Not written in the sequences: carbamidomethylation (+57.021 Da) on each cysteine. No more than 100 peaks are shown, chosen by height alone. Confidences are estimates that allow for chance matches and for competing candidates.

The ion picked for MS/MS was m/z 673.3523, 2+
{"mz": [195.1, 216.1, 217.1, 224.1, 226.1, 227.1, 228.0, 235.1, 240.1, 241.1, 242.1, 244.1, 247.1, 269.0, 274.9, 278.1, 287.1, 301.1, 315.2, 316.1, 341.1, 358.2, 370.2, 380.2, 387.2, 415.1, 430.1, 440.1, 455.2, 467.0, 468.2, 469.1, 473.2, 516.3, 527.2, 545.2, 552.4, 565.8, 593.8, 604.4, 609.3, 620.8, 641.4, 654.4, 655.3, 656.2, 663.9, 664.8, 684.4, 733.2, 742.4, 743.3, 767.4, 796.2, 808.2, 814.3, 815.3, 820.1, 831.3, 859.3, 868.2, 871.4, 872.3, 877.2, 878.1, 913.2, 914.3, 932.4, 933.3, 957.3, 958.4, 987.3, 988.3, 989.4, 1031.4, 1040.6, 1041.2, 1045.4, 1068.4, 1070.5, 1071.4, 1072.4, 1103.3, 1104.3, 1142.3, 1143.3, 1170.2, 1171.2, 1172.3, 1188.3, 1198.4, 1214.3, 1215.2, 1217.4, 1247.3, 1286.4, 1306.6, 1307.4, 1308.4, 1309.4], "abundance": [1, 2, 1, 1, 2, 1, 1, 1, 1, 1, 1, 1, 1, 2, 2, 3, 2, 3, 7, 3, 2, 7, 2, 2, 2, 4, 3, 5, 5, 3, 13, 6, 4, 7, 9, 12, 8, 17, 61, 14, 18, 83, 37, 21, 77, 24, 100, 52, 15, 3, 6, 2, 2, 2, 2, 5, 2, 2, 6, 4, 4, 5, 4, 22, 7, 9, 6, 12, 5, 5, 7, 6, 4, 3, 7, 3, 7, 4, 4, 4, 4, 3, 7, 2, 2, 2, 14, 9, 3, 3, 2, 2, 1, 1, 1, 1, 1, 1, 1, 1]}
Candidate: TNVVTM(+15.99)PTAHPR(+6.02)
Assignment confidence: fair
Observed mass: 1344.690 Da
Fragment matches:
* 278.1 = y2
* 415.1 = y3
* 684.4 = y6
* 831.3 = y7
* 932.4 = y8
* 1031.4 = y9
* 516.3 = y9^2
* 565.8 = y10^2
* 216.1 = b2
* 315.2 = b3
* 1068.4 = b10
* 468.2 = y4-18
* 814.3 = y7-17
* 742.4 = b7-17
* 913.2 = b9-18
* 287.1 = a3
* 663.9 = parent-18^2
* 743.3 = b7-17 isotope
* 815.3 = y7-17 isotope
* 933.3 = y8 isotope

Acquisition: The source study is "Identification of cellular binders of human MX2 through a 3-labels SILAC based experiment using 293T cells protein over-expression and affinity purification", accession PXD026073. This sample is of Homo sapiens origin. The sample was digested using trypsin. Tandem mass spectra were obtained on LTQ Orbitrap Velos. Fragments were measured at unit resolution, so match them within 0.5 m/z.